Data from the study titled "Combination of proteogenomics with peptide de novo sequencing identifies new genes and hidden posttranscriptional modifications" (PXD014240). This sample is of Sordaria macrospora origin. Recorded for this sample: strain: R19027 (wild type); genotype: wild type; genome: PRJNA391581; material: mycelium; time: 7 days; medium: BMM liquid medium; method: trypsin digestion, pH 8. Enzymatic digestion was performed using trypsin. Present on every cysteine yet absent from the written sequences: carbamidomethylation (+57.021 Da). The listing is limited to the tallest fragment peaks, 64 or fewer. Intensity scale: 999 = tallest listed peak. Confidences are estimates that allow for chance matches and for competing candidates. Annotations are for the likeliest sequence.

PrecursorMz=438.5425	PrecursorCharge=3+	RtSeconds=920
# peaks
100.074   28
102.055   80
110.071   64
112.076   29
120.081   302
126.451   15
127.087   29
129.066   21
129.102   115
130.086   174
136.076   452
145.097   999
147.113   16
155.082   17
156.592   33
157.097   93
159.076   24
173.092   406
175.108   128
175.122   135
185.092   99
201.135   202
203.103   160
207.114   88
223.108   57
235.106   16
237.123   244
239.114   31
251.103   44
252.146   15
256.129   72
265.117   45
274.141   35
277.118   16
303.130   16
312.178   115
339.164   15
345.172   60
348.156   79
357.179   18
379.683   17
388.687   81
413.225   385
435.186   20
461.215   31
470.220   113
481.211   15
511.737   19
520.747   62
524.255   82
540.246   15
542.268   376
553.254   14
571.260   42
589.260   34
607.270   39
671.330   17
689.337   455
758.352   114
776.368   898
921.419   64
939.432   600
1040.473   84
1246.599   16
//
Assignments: y2 = 312.18; y2++ = 156.59; y3 = 413.23; y3++ = 207.11; y4 = 542.27; y5 = 689.34; y5++ = 345.17; y6 = 776.37; y6++ = 388.69; y7 = 939.43; y7++ = 470.22; y8 = 1040.47; y8++ = 520.75; b2 = 173.09; b3 = 274.14; y4-H2O = 524.26; y5-H2O = 671.33; y6-H2O = 758.35; y6-H2O++ = 379.68; y7-H2O = 921.42; y7-H2O++ = 461.22; y8-H2O++ = 511.74; b2-H2O = 155.08; b3-H2O = 256.13; b4-H2O = 357.18; b6-H2O = 607.27; a2 = 145.10; TT-CO internal = 175.11; TT-H2O internal = 185.09; TT internal = 203.10; YS-CO internal = 223.11; SF internal = 235.11; TY-CO internal = 237.12; TH internal = 239.11; YS internal = 251.10; TY internal = 265.12; FE internal = 277.12; immonium E = 102.06; immonium H = 110.07; immonium F = 120.08; immonium Y = 136.08
Putative IDs: {"TATTYSFETHR": "firm, 99%"}
Modifications: none; Error: +0.7 ppm; Explained intensity: 86%; Bonds covered: 8 of 10; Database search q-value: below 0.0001; Source protein: Dipeptidyl-peptidase V (SMACR_04565, A0A8S9A5Q7); Protein's organism: Sordaria macrospora; Termini: one end was not made by the enzyme; Residues the ladder does not order: T1-A2, H10-R11